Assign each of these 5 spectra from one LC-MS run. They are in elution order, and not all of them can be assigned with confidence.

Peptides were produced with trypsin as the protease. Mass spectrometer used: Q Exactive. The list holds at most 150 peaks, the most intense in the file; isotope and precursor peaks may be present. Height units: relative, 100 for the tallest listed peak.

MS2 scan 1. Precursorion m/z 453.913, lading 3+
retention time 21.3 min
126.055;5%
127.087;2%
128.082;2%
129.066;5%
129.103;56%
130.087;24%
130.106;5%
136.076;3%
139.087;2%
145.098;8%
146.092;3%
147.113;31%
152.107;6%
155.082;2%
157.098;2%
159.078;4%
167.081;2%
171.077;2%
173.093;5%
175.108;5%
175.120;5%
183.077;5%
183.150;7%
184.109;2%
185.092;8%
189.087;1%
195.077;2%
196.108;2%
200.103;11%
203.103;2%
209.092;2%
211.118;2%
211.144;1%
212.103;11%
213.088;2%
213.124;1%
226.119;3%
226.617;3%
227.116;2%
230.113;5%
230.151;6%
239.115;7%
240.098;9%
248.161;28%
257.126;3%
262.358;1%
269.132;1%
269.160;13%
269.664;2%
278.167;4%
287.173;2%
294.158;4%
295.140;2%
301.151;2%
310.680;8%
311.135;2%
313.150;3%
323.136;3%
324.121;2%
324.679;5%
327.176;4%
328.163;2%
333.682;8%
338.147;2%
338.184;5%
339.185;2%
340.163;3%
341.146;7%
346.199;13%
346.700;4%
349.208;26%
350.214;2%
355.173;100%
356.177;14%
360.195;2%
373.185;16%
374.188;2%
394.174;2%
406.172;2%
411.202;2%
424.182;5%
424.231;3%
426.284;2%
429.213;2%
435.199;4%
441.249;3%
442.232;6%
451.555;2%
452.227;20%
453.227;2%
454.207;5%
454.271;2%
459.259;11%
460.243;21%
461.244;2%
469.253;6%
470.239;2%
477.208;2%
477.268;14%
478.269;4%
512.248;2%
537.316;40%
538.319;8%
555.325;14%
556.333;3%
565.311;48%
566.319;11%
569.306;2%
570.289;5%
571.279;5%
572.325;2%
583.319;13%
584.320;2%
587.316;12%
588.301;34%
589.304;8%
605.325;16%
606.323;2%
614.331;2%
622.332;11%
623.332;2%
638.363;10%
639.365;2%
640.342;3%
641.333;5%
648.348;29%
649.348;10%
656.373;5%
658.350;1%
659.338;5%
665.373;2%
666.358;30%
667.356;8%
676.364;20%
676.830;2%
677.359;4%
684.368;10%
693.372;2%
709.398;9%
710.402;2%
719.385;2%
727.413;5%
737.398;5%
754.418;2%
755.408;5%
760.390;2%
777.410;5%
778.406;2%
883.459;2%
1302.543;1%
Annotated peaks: b3-H2O = 355.173 | y1-H2O = 129.103 | b5-H2O = 565.311 | y5-NH3 = 588.301 | y1 = 147.113 | b6-H2O = 666.358 | y2 = 248.161 | y3 = 349.208 | y1-NH3 = 130.087 | y4-NH3 = 460.243 | b4-H2O = 452.227 | y6 = 676.364 | y5 = 605.325 | b3 = 373.185 | a5 = 555.325 | y4 = 477.268 | b3-H2O isotope = 356.177 | b5 = 583.319 | y5-H2O = 587.316 | internal-QT-H2O = 212.103 | y4-H2O = 459.259 | internal-AQ = 200.103 | b5-H2O isotope = 566.319 | b6 = 684.368 | b6-H2O^2+ = 333.682 | b6-H2O isotope = 667.356 | internal-TT-H2O = 185.092 | y5-NH3 isotope = 589.304 | internal-TA-CO = 145.098 | internal-PL-CO = 183.150 | y2-H2O = 230.151 | b8^2+ = 442.232 | internal-QT = 230.113 | a6 = 656.373 | y1-H2O isotope = 130.106 | b7 = 755.408 | y6-NH3 = 659.338 | a7 = 727.413 | b7-H2O = 737.398 | y3^2+ = 175.108 | internal-TA = 173.093 | y7 = 777.410 | y4 isotope = 478.269 | y5-H2O^2+ = 294.158 | a5 isotope = 556.333 | b4-H2O^2+ = 226.617 | internal-QQ = 257.126 | internal-TAQ = 301.151 | y4-NH3 isotope = 461.244 | y7-NH3 = 760.390 | b5 isotope = 584.320 | y5 isotope = 606.323 | internal-AQQ = 328.163 | internal-TAQQ = 429.213 | b8 = 883.459 | internal-TT = 203.103 | internal-TA-H2O = 155.082 | y3 isotope = 350.214 | b4-H2O isotope = 453.227 | y10^2+ = 572.325 | b3 isotope = 374.188 | b4 = 470.239 | a2 = 189.087 | y6-H2O = 658.350 | internal-PL = 211.144
Call: ESRPLTAQQTTK
Assignment confidence: favoured, 75%
Measured neutral mass: 1358.717 Da

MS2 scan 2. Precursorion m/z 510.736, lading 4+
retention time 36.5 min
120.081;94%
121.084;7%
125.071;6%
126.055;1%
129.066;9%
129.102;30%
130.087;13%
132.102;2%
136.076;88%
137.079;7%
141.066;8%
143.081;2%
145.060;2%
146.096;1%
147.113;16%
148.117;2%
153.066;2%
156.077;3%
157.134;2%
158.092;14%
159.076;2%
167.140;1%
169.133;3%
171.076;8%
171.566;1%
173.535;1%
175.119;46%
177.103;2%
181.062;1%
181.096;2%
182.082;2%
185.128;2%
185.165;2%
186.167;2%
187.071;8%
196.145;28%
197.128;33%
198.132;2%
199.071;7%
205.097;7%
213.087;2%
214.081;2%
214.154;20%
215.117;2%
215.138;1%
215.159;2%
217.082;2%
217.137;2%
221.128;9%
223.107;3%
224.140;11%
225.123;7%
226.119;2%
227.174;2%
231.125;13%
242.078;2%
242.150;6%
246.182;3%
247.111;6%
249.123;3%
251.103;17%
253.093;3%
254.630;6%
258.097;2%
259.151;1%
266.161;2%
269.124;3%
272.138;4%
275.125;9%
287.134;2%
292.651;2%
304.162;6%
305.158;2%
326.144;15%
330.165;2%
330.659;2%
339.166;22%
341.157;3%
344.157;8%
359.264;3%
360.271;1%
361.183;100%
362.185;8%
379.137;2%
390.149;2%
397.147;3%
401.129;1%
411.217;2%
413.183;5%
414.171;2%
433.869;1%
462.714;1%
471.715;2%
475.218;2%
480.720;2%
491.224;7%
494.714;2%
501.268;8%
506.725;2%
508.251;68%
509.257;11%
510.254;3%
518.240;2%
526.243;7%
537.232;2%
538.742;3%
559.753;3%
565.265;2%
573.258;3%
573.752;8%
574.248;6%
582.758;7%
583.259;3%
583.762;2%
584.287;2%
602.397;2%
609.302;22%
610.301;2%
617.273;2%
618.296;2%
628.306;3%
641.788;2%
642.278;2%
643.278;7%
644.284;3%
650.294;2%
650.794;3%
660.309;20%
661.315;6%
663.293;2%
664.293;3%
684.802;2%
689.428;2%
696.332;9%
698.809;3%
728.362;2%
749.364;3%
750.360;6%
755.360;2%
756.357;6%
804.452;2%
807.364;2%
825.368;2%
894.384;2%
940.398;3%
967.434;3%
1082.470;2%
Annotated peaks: y3 = 361.183 | imm. F = 120.081 | imm. Y = 136.076 | y4 = 508.251 | y1 = 175.119 | y5 = 609.302 | b3-H2O = 339.166 | a2 = 214.154 | internal-SY = 251.103 | y1-NH3 = 158.092 | y4 isotope = 509.257 | b2-H2O = 224.140 | internal-HH = 275.125 | internal-TF-CO = 221.128 | y6 = 696.332 | y3-NH3 = 344.157 | internal-GE = 187.071 | y3 isotope = 362.185 | imm. F isotope = 121.084 | y4-NH3 = 491.224 | internal-FG = 205.097 | imm. Y isotope = 137.079 | b2-NH3 = 225.123 | b10-NH3^2+ = 582.758 | y2 = 304.162 | y4^2+ = 254.630 | b2 = 242.150 | internal-SY-CO = 223.107 | b10-NH3^2+ isotope = 583.259 | internal-HDGS = 397.147 | internal-HD = 253.093 | internal-TF = 249.123 | b11-NH3^2+ = 664.293 | y5 isotope = 610.301 | a2 isotope = 215.159 | b10-NH3^2+ 2nd isotope = 583.762 | internal-GE-CO = 159.076 | y3^2+ = 181.096 | internal-FG-CO = 177.103 | internal-GS = 145.060 | y2-NH3 = 287.134 | internal-KH = 266.161
Call: QLN(deam)YKHHDGSYSTFGER
Assignment confidence: probable, 85%
Formula: C89H126N26O30
Calculated monoisotopic mass: 2038.9133 Da
Measured neutral mass: 2038.915 Da
Order not shown by the fragments: Q1-L2, N3-Y11

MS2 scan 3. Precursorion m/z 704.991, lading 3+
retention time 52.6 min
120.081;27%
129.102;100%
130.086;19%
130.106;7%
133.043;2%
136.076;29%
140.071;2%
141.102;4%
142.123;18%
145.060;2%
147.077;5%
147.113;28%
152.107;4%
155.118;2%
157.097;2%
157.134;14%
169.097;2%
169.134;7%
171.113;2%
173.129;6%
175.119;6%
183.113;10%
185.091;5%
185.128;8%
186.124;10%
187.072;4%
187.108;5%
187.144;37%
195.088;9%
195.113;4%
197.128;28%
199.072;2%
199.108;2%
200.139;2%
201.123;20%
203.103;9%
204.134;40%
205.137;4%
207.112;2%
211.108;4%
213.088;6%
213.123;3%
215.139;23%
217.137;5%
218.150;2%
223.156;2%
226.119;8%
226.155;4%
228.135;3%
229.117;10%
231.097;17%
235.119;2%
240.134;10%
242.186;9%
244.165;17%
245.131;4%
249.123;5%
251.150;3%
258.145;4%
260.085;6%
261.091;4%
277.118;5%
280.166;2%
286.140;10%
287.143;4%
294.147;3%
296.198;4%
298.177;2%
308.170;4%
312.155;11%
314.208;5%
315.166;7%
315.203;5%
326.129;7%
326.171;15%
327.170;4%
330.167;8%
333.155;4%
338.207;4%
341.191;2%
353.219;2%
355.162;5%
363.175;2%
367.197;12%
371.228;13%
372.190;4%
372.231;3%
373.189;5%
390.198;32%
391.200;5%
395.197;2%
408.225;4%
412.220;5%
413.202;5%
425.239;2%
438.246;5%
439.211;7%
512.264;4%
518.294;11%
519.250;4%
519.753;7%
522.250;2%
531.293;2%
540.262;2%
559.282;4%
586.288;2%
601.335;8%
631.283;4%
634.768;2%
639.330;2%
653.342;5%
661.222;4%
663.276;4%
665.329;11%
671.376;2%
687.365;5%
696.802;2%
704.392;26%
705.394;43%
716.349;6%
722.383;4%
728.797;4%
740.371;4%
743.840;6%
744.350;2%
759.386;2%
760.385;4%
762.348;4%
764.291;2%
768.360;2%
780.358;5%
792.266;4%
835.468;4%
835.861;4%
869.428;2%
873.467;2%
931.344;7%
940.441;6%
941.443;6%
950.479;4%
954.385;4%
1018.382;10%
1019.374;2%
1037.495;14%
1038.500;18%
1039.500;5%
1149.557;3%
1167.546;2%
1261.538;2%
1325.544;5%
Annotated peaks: y1-H2O = 129.102 | y2 = 204.134 | a2 = 187.144 | y4 = 390.198 | y1 = 147.113 | b2-H2O = 197.128 | b2 = 215.139 | y1-NH3 = 130.086 | b3-H2O = 326.171 | y5 = 518.294 | y6 = 665.329 | internal-TEV-H2O = 312.155 | y2-H2O = 186.124 | y9 = 1018.382 | internal-TEV = 330.167 | y3-H2O = 315.166 | y1-H2O isotope = 130.106 | internal-MGH = 326.129 | internal-LMGH = 439.211 | y8 = 931.344 | y2-NH3 = 187.108 | y7 = 780.358 | internal-VTL = 314.208 | y12 = 1325.544 | y4 isotope = 391.200 | y2 isotope = 205.137 | y9-CH4SO = 954.385 | internal-VTL-H2O = 296.198 | y12^2+ = 663.276 | y7-H2O = 762.348 | y13^2+ = 728.797 | y15^2+ = 835.861 | y4-H2O = 372.190 | internal-GHI = 308.170 | b4-H2O = 425.239 | y13-CH4SO^2+ = 696.802 | y11^2+ = 634.768
Call: ITEVTLMGHISC(triox)DM(ox)KGEGK
Assignment confidence: probable, 90%
Formula: C85H145N23O33S3
Calculated monoisotopic mass: 2111.9537 Da
Measured neutral mass: 2111.951 Da
Order not shown by the fragments: I1-T2, E3-V4, T5-L6, H9-I10, G16-E17

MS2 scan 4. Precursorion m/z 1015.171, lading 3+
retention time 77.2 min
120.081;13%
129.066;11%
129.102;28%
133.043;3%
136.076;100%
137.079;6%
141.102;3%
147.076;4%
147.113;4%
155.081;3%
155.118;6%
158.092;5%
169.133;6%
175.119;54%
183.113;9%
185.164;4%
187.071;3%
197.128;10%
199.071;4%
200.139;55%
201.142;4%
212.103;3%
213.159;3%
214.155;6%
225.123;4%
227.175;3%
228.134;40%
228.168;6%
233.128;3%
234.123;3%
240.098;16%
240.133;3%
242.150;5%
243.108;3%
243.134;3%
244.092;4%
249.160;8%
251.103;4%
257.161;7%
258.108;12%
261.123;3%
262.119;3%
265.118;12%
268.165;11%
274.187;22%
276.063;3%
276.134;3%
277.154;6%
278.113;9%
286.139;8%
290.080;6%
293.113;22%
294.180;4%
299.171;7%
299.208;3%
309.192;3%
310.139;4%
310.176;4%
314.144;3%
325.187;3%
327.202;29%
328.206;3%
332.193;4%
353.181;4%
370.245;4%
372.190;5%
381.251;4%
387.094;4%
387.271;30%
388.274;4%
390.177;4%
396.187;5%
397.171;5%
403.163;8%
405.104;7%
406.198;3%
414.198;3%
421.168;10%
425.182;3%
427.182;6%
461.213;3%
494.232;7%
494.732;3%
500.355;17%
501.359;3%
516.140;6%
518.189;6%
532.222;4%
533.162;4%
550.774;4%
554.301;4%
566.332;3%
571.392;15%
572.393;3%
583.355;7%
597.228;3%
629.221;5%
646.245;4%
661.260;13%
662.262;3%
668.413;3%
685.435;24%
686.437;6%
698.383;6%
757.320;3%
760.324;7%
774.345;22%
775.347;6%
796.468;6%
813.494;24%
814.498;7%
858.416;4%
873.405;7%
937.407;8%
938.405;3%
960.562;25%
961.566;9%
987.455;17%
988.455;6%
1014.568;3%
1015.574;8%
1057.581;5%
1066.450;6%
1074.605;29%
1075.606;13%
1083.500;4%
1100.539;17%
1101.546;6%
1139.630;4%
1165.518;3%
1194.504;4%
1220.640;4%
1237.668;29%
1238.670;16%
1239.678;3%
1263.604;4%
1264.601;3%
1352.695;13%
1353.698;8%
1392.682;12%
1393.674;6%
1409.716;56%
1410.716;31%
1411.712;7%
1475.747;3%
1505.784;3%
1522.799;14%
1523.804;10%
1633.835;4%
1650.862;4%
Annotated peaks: imm. Y = 136.076 | y12 = 1409.716 | a2 = 200.139 | y1 = 175.119 | b2 = 228.134 | y12 isotope = 1410.716 | y3 = 387.271 | y9 = 1074.605 | b3 = 327.202 | y10 = 1237.668 | y8 = 960.562 | y6 = 685.435 | y7 = 813.494 | y2 = 274.187 | internal-YE = 293.113 | b9 = 1100.539 | y4 = 500.355 | b8 = 987.455 | internal-EQ-H2O = 240.098 | y10 isotope = 1238.670 | y5 = 571.392 | y13 = 1522.799 | imm. F = 120.081 | y11 = 1352.695 | y9 isotope = 1075.606 | internal-EQ = 258.108 | y12-NH3 = 1392.682 | internal-YE-CO = 265.118 | y13 isotope = 1523.804 | y8 isotope = 961.566 | internal-YN = 278.113 | internal-LGD = 286.139 | internal-LY-CO = 249.160 | internal-C(cam)EL = 403.163 | y11 isotope = 1353.698 | b8^2+ = 494.232 | b5 = 583.355 | y7 isotope = 814.498 | y2-NH3 = 257.161 | internal-N(deam)C(cam)E = 405.104 | y12 2nd isotope = 1411.712 | internal-QLG = 299.171 | internal-N(deam)C(cam)EL = 518.189 | internal-QL-CO = 214.155 | b9 isotope = 1101.546 | y6 isotope = 686.437 | y7-NH3 = 796.468 | internal-C(cam)E = 290.080 | b8 isotope = 988.455 | internal-LY = 277.154 | imm. Y isotope = 137.079 | y12-NH3 isotope = 1393.674 | b6 = 698.383 | y9-NH3 = 1057.581 | y1-NH3 = 158.092 | internal-KQN(deam) = 372.190 | internal-QL = 242.150 | b9^2+ = 550.774 | internal-QN(deam) = 244.092 | b10 = 1263.604 | y3 isotope = 388.274 | internal-EL-H2O = 225.123 | y3-NH3 = 370.245 | y14-NH3 = 1633.835 | y10-NH3 = 1220.640 | internal-NFQ = 390.177 | internal-N(deam)C(cam)E-H2O = 387.094 | internal-QN(deam)C(cam)E = 533.162 | a2 isotope = 201.142 | internal-KQN(deam)C(cam) = 532.222 | y14 = 1650.862 | b3-NH3 = 310.176 | b7 = 858.416 | internal-LV-CO = 185.164 | internal-QNA = 314.144 | b3-H2O = 309.192 | internal-FQ = 276.134 | internal-QN = 243.108 | y4 isotope = 501.359 | y5 isotope = 572.393 | internal-EL = 243.134 | internal-LL = 227.175 | y10 2nd isotope = 1239.678 | internal-NF = 262.119 | y6-NH3 = 668.413 | internal-QLGD = 414.198 | internal-LV = 213.159 | internal-NF-CO = 234.123 | b3 isotope = 328.206 | internal-FQNA = 461.213 | internal-ELY = 406.198 | internal-N(deam)C(cam) = 276.063 | b8^2+ isotope = 494.732 | imm. C(cam) = 133.043 | b10 isotope = 1264.601 | a3 = 299.208 | b5-NH3 = 566.332 | y13-NH3 = 1505.784 | internal-YNF = 425.182
Call: NLVKQN(deam)C(cam)ELYEQLGDYNFQNALLVR picked at isotope +1
Assignment confidence: probable, 90%
Formula: C134H208N36O43S
Calculated monoisotopic mass: 3041.4917 Da
Measured neutral mass: 3042.491 Da (M+1 peak)
Order not shown by the fragments: N1-L2, K4-Q5

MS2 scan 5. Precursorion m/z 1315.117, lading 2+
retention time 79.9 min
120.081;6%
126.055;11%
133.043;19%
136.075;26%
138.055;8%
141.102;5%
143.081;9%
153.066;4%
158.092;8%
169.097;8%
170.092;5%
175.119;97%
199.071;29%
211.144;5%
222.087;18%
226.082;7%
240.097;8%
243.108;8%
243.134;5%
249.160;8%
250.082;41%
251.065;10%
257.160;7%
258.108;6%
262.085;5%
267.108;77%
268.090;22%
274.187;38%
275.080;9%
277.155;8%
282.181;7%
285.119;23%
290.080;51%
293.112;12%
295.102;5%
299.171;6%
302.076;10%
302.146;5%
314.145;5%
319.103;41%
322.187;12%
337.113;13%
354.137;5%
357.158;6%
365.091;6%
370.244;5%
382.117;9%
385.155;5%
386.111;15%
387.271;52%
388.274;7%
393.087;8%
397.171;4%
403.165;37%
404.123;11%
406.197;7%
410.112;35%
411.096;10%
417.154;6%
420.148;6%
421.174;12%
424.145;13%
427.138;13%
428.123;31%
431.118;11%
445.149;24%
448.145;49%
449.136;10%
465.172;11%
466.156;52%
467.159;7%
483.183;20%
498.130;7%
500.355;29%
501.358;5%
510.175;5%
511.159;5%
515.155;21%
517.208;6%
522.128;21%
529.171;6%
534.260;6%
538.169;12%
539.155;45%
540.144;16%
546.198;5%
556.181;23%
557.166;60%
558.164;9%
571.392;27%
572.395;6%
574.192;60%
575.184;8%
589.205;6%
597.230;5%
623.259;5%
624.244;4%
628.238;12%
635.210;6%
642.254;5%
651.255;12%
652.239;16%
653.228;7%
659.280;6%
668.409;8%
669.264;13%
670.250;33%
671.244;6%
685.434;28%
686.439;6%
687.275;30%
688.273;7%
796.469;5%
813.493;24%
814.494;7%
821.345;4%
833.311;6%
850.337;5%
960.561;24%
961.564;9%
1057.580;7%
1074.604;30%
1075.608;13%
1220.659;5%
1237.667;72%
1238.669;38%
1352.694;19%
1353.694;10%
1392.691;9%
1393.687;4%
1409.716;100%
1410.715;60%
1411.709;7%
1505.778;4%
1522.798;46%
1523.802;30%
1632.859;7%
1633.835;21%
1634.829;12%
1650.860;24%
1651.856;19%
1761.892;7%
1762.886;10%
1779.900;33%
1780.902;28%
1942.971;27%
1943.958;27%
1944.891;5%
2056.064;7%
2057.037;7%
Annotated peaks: none made
Call: no confident match
Measured neutral mass: 2628.219 Da